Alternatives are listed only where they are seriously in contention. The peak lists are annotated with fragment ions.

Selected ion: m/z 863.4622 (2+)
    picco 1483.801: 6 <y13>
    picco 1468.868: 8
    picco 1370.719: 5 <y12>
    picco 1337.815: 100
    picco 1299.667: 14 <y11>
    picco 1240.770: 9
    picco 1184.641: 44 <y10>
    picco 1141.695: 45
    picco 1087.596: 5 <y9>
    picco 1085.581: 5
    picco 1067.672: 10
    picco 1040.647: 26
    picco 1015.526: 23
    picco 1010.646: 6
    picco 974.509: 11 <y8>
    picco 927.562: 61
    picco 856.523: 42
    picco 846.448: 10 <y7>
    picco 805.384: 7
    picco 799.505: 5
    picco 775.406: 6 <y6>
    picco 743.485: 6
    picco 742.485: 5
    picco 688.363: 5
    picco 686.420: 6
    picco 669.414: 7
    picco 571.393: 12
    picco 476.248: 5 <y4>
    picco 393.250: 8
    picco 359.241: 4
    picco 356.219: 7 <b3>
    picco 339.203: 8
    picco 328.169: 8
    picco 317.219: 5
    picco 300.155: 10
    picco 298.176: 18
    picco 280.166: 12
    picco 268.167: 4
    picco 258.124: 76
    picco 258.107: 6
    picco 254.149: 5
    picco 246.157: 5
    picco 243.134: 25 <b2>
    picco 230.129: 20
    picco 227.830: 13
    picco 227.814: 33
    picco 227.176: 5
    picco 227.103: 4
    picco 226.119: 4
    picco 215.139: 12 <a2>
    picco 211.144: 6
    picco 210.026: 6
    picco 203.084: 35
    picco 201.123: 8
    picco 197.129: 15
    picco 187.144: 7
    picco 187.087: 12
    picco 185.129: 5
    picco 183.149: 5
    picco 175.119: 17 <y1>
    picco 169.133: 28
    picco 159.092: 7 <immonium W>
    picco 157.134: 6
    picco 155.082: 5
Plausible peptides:
1) LELADPLQALWDVSR	secure, 99%
Modified residues: none
Monoisotopic mass: 1724.9097 Da
Precursor error: +0.1 ppm
Bonds covered: 10 of 14
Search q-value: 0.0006

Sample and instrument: The sample: material: bacterial colonies isolated from retail chicken meat; medium: selective agar, microaerobic, 37 °C; extract: whole-cell lysate, in-gel trypsin digest. Digestion protease: trypsin. MS/MS acquired on Orbitrap Exploris 240.